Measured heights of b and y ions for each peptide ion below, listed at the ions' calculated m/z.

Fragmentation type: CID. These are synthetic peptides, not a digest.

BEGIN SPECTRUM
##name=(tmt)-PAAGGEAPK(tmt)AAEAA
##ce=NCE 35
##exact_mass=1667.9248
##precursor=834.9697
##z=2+
m/z = 754.927, I = 100, ion = b12^2
m/z = 790.446, I = 67, ion = b13^2
m/z = 712.383, I = 33, ion = b6
m/z = 654.887, I = 31, ion = b10^2
m/z = 690.406, I = 31, ion = b11^2
m/z = 886.520, I = 23, ion = y7
m/z = 783.420, I = 22, ion = b7
m/z = 619.369, I = 20, ion = b9^2
m/z = 671.862, I = 15, ion = y13^2
m/z = 1200.642, I = 15, ion = y11
m/z = 957.557, I = 14, ion = y8
m/z = 398.260, I = 12, ion = b2
m/z = 469.297, I = 12, ion = b3
m/z = 1271.679, I = 8, ion = y12
m/z = 526.319, I = 6, ion = b4
m/z = 583.340, I = 5, ion = b5
m/z = 789.467, I = 4, ion = y6
m/z = 1143.621, I = 4, ion = y10
m/z = 443.763, I = 2, ion = y7^2
m/z = 543.803, I = 2, ion = y9^2
m/z = 1086.599, I = 2, ion = y9
m/z = 600.825, I = 1, ion = y11^2
END SPECTRUM

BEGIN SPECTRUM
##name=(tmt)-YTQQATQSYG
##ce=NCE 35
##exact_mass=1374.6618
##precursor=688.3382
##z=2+
m/z = 1050.542, I = 100, ion = b7
m/z = 821.435, I = 75, ion = b5
m/z = 555.241, I = 62, ion = y5
m/z = 622.340, I = 62, ion = b3
m/z = 1137.574, I = 50, ion = b8
m/z = 326.135, I = 38, ion = y3
m/z = 454.193, I = 38, ion = y4
m/z = 922.483, I = 38, ion = b6
m/z = 239.103, I = 25, ion = y2
m/z = 494.281, I = 25, ion = b2
m/z = 626.278, I = 25, ion = y6
m/z = 750.398, I = 25, ion = b4
m/z = 754.337, I = 25, ion = y7
m/z = 983.443, I = 25, ion = y9
m/z = 393.234, I = 12, ion = b1
END SPECTRUM

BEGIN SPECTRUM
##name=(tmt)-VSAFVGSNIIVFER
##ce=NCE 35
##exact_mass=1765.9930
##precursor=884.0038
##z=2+
m/z = 1034.563, I = 100, ion = y9
m/z = 634.376, I = 82, ion = b4
m/z = 1438.769, I = 81, ion = y13
m/z = 733.445, I = 59, ion = b5
m/z = 1133.631, I = 59, ion = y10
m/z = 1280.700, I = 51, ion = y11
m/z = 487.308, I = 48, ion = b3
m/z = 416.271, I = 35, ion = b2
m/z = 1217.709, I = 32, ion = b10
m/z = 1104.625, I = 31, ion = b9
m/z = 790.466, I = 28, ion = b6
m/z = 1351.737, I = 28, ion = y12
m/z = 329.239, I = 26, ion = b1
m/z = 640.854, I = 26, ion = y11^2
m/z = 1592.889, I = 25, ion = b13
m/z = 776.466, I = 24, ion = y6
m/z = 991.541, I = 22, ion = b8
m/z = 1316.778, I = 20, ion = b11
m/z = 550.298, I = 16, ion = y4
m/z = 977.541, I = 15, ion = y8
m/z = 663.382, I = 13, ion = y5
m/z = 890.509, I = 10, ion = y7
m/z = 445.758, I = 8, ion = y7^2
m/z = 451.230, I = 8, ion = y3
m/z = 1463.846, I = 8, ion = b12
m/z = 489.274, I = 4, ion = y8^2
m/z = 567.319, I = 4, ion = y10^2
m/z = 676.372, I = 4, ion = y12^2
m/z = 304.162, I = 3, ion = y2
m/z = 517.785, I = 3, ion = y9^2
m/z = 719.888, I = 2, ion = y13^2
m/z = 877.498, I = 2, ion = b7
END SPECTRUM

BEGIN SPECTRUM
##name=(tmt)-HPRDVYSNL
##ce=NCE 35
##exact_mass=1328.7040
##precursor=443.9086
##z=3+
m/z = 599.812, I = 100, ion = b8^2
m/z = 542.790, I = 7, ion = b7^2
m/z = 499.274, I = 4, ion = b6^2
m/z = 417.743, I = 2, ion = b5^2
END SPECTRUM

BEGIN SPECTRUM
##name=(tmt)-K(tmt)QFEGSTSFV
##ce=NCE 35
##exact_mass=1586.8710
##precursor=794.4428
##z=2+
m/z = 662.369, I = 100, ion = b8^2
m/z = 735.903, I = 70, ion = b9^2
m/z = 618.853, I = 44, ion = b7^2
m/z = 568.329, I = 22, ion = b6^2
m/z = 587.428, I = 10, ion = b1
m/z = 597.288, I = 10, ion = y6
m/z = 991.598, I = 9, ion = b4
m/z = 524.813, I = 7, ion = b5^2
m/z = 715.487, I = 6, ion = b2
m/z = 862.555, I = 5, ion = b3
m/z = 1135.651, I = 4, ion = b6
m/z = 1048.619, I = 3, ion = b5
m/z = 1236.699, I = 3, ion = b7
m/z = 1323.731, I = 3, ion = b8
m/z = 265.155, I = 2, ion = y2
END SPECTRUM

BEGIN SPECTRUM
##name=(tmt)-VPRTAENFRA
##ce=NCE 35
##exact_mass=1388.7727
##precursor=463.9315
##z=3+
m/z = 442.264, I = 100, ion = b6^2
m/z = 572.819, I = 54, ion = b8^2
m/z = 426.291, I = 46, ion = b2
m/z = 499.285, I = 46, ion = b7^2
m/z = 291.700, I = 38, ion = b3^2
m/z = 329.239, I = 38, ion = b1
m/z = 507.267, I = 38, ion = y4
m/z = 582.393, I = 38, ion = b3
m/z = 636.310, I = 31, ion = y5
m/z = 393.224, I = 15, ion = y3
m/z = 531.278, I = 15, ion = y9^2
m/z = 707.347, I = 15, ion = y6
m/z = 808.395, I = 15, ion = y7
m/z = 197.116, I = 8, ion = y3^2
m/z = 342.224, I = 8, ion = b4^2
m/z = 377.742, I = 8, ion = b5^2
END SPECTRUM

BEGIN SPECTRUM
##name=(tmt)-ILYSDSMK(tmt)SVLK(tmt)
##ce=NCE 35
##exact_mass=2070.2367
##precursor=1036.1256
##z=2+
m/z = 821.461, I = 100, ion = b5
m/z = 1250.791, I = 88, ion = y7
m/z = 625.899, I = 80, ion = y7^2
m/z = 865.002, I = 37, ion = y11^2
m/z = 1452.850, I = 37, ion = y9
m/z = 675.460, I = 30, ion = y4
m/z = 1615.913, I = 29, ion = y10
m/z = 376.276, I = 28, ion = y1
m/z = 619.402, I = 28, ion = b3
m/z = 1695.976, I = 28, ion = b11
m/z = 848.491, I = 26, ion = b11^2
m/z = 1728.997, I = 26, ion = y11
m/z = 456.338, I = 25, ion = b2
m/z = 1396.791, I = 25, ion = b8
m/z = 489.360, I = 22, ion = y2
m/z = 791.949, I = 21, ion = b10^2
m/z = 343.254, I = 19, ion = b1
m/z = 1582.891, I = 16, ion = b10
m/z = 1365.818, I = 14, ion = y8
m/z = 1483.823, I = 13, ion = b9
m/z = 808.460, I = 11, ion = y10^2
m/z = 908.493, I = 11, ion = b6
m/z = 742.415, I = 10, ion = b9^2
m/z = 1163.759, I = 9, ion = y6
m/z = 588.428, I = 7, ion = y3
m/z = 698.899, I = 7, ion = b8^2
m/z = 706.434, I = 7, ion = b4
m/z = 683.412, I = 4, ion = y8^2
m/z = 726.928, I = 2, ion = y9^2
m/z = 1039.533, I = 2, ion = b7
m/z = 582.383, I = 1, ion = y6^2
END SPECTRUM